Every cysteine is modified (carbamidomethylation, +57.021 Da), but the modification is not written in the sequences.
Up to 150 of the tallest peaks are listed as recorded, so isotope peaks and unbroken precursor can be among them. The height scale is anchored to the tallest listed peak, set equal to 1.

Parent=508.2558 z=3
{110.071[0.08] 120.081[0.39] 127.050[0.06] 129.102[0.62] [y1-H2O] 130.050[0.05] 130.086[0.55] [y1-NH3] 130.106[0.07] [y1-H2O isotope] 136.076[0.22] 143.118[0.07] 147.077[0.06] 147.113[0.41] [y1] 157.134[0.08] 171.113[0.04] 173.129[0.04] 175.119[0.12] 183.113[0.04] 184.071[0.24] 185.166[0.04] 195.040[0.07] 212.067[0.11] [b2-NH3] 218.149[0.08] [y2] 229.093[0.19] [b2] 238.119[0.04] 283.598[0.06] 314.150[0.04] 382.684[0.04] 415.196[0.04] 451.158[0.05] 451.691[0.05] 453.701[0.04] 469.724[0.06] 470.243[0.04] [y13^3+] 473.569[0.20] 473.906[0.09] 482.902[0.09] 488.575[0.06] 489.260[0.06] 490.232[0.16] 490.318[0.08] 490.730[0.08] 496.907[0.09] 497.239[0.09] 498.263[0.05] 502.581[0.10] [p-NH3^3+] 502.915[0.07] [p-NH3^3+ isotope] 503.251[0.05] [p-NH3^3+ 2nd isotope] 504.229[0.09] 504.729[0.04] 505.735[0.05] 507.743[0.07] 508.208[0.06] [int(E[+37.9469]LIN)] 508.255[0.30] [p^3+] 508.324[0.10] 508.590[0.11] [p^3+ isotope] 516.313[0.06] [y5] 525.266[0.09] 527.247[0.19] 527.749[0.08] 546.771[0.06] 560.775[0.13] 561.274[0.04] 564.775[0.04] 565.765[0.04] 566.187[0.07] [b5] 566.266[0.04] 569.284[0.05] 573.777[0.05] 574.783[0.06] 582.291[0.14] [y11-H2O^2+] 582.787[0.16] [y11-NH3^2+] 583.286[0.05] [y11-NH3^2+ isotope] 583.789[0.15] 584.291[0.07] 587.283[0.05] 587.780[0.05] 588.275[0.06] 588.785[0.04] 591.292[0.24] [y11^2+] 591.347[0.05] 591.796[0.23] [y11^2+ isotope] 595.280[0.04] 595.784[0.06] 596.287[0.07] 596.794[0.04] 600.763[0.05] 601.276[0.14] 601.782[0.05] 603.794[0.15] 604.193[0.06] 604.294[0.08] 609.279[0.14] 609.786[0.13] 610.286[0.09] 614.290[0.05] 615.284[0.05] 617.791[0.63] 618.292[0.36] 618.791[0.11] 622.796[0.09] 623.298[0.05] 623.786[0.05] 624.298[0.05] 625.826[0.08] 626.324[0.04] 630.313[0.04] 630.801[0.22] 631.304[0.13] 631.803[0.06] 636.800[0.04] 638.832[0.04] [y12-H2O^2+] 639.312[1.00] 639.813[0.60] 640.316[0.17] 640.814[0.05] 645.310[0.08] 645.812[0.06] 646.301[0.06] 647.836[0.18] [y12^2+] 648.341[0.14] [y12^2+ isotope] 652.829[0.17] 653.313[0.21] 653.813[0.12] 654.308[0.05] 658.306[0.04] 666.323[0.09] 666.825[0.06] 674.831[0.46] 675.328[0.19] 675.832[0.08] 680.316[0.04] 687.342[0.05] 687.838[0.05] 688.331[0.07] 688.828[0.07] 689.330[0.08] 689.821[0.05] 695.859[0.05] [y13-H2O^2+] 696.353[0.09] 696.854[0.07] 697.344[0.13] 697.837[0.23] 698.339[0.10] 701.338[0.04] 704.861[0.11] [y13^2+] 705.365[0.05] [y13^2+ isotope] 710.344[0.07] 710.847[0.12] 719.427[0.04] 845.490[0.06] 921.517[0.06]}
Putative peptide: NNLGELINTLNAAK plus a calcium ion in place of two protons (+37.947 Da), site not determined [very likely, 90%]
Source protein: Triosephosphate isomerase (TPI1, Q5E956)
Location: 20-33
Observed mass: 1521.746 Da

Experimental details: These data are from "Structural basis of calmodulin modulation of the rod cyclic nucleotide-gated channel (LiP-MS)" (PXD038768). Source organism: Bos taurus. Recorded for this sample: material: rod outer segment membranes. The sample was digested using trypsin. Acquisition: HCD on Orbitrap Exploris 480.